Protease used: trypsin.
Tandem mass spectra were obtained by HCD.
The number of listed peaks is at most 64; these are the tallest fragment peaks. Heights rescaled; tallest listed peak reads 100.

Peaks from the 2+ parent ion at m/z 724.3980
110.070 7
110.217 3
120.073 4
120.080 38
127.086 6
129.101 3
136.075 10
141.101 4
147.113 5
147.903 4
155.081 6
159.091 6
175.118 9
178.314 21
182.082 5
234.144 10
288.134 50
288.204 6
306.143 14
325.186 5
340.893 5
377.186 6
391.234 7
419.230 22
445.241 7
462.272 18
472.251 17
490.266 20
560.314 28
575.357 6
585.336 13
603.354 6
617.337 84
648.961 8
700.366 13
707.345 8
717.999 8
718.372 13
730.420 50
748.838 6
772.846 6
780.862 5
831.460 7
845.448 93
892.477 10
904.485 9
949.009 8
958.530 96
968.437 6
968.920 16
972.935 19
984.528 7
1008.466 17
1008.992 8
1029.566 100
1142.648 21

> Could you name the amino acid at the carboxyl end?
The residue is arginine (R).

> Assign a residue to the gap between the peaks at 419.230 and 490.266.
The two peaks differ by 71.036; this matches alanine (A), residue mass 71.037.

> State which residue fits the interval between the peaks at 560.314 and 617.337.
The two peaks differ by 57.023; this matches glycine (G), residue mass 57.021.

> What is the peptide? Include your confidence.
* GTFLALDLGGTNLR: 0.99

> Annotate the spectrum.
120.080 Imm-F | 175.118 y1 | 288.134 b3-H2O | 288.204 y2 | 306.143 b3 | 391.234 a4 | 419.230 b4 | 462.272 a5 | 472.251 b5-H2O | 490.266 b5 | 560.314 y5 | 575.357 a6 | 585.336 b6-H2O | 603.354 b6 | 617.337 y6 | 700.366 b7-H2O | 718.372 b7 | 730.420 y7 | 831.460 b8 | 845.448 y8 | 958.530 y9 | 1029.566 y10 | 1142.648 y11

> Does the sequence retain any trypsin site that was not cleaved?
No missed cleavages.

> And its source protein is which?
Phosphotransferase (Rt10032_c09g3772, A0A511KIM7, Rhodotorula toruloides), residues 82 to 95; number of other genes with the same peptide: 2.

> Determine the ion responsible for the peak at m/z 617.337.
m/z 617.337 is y6: the last 6 residues (GGTNLR), charge 1+.